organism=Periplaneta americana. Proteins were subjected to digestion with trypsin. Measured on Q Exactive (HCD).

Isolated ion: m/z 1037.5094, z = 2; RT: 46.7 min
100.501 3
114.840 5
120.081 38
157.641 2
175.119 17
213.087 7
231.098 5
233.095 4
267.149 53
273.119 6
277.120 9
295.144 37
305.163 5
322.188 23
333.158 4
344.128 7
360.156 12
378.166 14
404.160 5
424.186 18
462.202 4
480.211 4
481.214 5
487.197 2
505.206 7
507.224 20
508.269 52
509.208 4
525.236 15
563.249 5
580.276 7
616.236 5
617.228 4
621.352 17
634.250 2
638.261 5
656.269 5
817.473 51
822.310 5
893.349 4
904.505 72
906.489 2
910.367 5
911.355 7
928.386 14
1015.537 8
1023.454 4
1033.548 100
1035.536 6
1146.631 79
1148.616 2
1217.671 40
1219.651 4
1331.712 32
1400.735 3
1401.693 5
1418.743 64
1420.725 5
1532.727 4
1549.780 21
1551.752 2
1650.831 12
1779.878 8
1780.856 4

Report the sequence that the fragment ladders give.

The precursor sits at m/z 1037.5094 with charge 2+, so the neutral mass is 2073.004 Da.

The y ions, taken from the C-terminus, build up from water plus a proton (19.018):
y1 175.119: +156.101 = R
y2 322.188: +147.069 = F
y3 508.269: +186.081 = W
y4 621.352: +113.083 = L/I
y6 817.473: +196.121 = a gap that fits P + V (order open)
y7 904.505: +87.032 = S
y8 1033.548: +129.043 = E
y9 1146.631: +113.083 = L/I
y10 1217.671: +71.040 = A
y11 1331.712: +114.041 = N
y12 1418.743: +87.031 = S
y13 1549.780: +131.037 = M
y14 1650.831: +101.051 = T
y15 1779.878: +129.047 = E
MH+ - last y ion: 294.13 = maybe F + F

b series read N-terminus first; origin at a proton (1.007):
b2 295.144: +294.137 = maybe F + F
b3 424.186: +129.042 = E
b4 525.236: +101.050 = T
b5 656.269: +131.033 = M
b 928.386: +272.117 = a gap, left open

Combined: (294.137 Da)ETMSNALES(196.121 Da)LWFR. These steps give only the mass of each gap. Leu and Ile weigh the same, so both are written L.

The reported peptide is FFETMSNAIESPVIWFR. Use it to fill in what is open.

294.137: FF, 294.137 by calculation
196.121: PV, 196.121 by calculation
Whole peptide: calculated 2073.003 Da, measured 2073.004.

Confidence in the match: confident
Fragment matches: 120.081 imm F | 175.119 y1 | 213.087 internal ET-H2O | 231.098 internal ET | 233.095 internal TM | 267.149 a2 | 273.119 internal SNA | 277.120 internal FE | 295.144 b2 | 305.163 y2-NH3 | 322.188 y2 | 360.156 internal FET-H2O | 378.166 internal FET | 404.160 internal MSNA | 424.186 b3 | 507.224 b4-H2O | 508.269 y3 | 509.208 internal FETM | 525.236 b4 | 621.352 y4 | 638.261 b5-H2O | 656.269 b5 | 817.473 y6 | 904.505 y7 | 911.355 b8-NH3 | 928.386 b8 | 1015.537 y8-H2O | 1023.454 b9-H2O | 1033.548 y8 | 1146.631 y9 | 1217.671 y10 | 1331.712 y11 | 1400.735 y12-H2O | 1418.743 y12 | 1549.780 y13 | 1650.831 y14 | 1779.878 y15